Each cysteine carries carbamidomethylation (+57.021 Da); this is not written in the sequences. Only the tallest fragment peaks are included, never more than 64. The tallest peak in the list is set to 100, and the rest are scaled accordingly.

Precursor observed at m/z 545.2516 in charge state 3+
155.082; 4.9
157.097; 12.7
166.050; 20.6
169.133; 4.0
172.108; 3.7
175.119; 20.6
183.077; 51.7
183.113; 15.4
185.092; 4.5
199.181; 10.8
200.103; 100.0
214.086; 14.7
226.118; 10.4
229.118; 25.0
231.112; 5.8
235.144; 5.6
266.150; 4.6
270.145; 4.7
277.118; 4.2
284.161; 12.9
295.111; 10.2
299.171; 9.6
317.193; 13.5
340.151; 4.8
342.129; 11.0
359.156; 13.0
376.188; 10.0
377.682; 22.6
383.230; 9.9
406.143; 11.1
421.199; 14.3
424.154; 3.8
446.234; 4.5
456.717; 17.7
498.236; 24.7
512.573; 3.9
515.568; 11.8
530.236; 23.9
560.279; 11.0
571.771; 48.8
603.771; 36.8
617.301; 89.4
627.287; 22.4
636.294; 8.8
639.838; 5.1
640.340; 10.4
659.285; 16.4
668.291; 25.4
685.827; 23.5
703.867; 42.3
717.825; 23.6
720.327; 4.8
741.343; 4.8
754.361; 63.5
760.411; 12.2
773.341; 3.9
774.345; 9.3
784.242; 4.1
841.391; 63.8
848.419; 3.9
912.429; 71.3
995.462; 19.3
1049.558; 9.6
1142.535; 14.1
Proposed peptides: {"AQVEFM[Oxidation]ASHGNEAAR": 0.99}
PTMs: oxidation on M6
Elemental formula: C67H104N22O24S
Theoretical neutral mass: 1632.7315 Da
Error: +0.9 ppm
Share of listed intensity explained: 74%
Backbone bonds with an ion: 12 of 14
Source protein: ArfGAP with dual PH domains 1 (Adap1, E9PY16)
Residues: 68-82
Fragment assignments: [(175.119, "y1"), (317.193, "y3"), (446.234, "y4"), (560.279, "y5"), (617.301, "y6"), (754.361, "y7"), (377.682, "y7^2"), (841.391, "y8"), (421.199, "y8^2"), (912.429, "y9"), (456.717, "y9^2"), (530.236, "y10^2"), (603.771, "y11^2"), (668.291, "y12^2"), (717.825, "y13^2"), (200.103, "b2"), (299.171, "b3"), (659.285, "b12^2"), (995.462, "y10-CH4SO"), (498.236, "y10-CH4SO^2"), (1142.535, "y11-CH4SO"), (571.771, "y11-CH4SO^2"), (636.294, "y12-CH4SO^2"), (685.827, "y13-CH4SO^2"), (773.341, "y14-NH3^2"), (183.077, "b2-NH3"), (172.108, "a2"), (229.118, "int VE"), (277.118, "int EF"), (295.111, "int FM[Oxidation]"), (376.188, "int VEF"), (406.143, "int EFM[Oxidation]-H2O"), (424.154, "int EFM[Oxidation]")]

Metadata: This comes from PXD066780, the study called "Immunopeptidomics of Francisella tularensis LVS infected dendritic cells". Data were acquired on peptides that had not been treated with a protease. Note that the instrument was Q Exactive.